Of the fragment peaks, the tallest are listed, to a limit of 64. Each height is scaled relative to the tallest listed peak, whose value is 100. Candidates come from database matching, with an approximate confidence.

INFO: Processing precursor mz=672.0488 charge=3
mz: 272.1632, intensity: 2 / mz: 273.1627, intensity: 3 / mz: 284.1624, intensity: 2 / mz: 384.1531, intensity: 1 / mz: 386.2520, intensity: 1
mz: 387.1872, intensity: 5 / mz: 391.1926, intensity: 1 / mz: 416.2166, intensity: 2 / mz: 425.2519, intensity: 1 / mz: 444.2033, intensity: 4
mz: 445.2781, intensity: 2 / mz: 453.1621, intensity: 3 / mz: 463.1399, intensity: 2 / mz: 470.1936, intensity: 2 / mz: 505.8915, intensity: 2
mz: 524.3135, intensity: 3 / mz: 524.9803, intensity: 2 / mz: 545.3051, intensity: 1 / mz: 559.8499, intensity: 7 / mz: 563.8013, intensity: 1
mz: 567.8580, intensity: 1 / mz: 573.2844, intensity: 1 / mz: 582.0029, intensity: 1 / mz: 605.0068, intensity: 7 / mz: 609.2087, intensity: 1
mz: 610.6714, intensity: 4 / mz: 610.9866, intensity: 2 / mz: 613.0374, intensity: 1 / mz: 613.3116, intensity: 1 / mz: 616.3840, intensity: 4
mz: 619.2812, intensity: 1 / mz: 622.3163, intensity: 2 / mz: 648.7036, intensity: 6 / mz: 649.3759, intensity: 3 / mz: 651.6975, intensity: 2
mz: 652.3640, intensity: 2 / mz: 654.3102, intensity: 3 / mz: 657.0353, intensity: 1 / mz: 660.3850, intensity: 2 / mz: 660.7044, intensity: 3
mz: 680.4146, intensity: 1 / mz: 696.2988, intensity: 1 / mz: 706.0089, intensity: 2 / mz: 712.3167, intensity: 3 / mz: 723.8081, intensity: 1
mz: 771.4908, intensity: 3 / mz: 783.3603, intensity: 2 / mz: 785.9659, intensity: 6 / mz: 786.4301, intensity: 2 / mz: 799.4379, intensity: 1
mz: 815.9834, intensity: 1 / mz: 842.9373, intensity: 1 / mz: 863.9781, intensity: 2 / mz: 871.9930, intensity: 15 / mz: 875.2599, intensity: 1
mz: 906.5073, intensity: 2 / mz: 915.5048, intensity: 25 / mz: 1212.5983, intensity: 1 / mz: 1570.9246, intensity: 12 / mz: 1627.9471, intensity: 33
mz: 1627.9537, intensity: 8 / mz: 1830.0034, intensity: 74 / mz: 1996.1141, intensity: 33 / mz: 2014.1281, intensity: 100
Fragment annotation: {"y7+": 771.49, "y7++": 386.25, "y10++": 559.85, "y11++": 616.38, "y12++": 680.41, "y14+": 1570.92, "y14++": 785.97, "y15+": 1627.95, "y16++": 871.99, "y17+": 1830.00, "y17++": 915.50, "y17+++": 610.67, "b3+": 272.16, "b4+": 387.19, "b5+": 444.20, "b8+": 783.36, "b12++": 622.32, "y17-H2O++": 906.51, "b12-H2O++": 613.31, "parent+": 2014.13}
Peptide: ALSDGPNQIPLHLLEGVLK
Conf.: fairly confident, 90%
Modified residues: none | Calculated mass: 2013.1259 Da | Error: -0.6 ppm | Share of listed intensity explained: 65% | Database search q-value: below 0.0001 | Organism: Akkermansia muciniphila | Precursor neutral mass: 2013.125 Da

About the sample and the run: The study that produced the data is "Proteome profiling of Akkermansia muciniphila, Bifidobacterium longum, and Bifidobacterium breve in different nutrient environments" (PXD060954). Biological source: Akkermansia muciniphila ATCC BAA-835. Cell pellets lysed in 8 M urea, reduced, FASP alkylation and trypsin digestion, C18 ZipTip desalting; nanoElute C18 (25 cm Aurora) separation on a timsTOF Pro in positive DDA-PASEF mode; spectral counting (NSAF) quantification. Sample conditions: strain: ATCC BAA-835; treatment: monoculture; medium: BHI base medium; material: cell pellet; time: 24 h. Digested with trypsin. Tandem mass spectra were obtained on timsTOF Pro.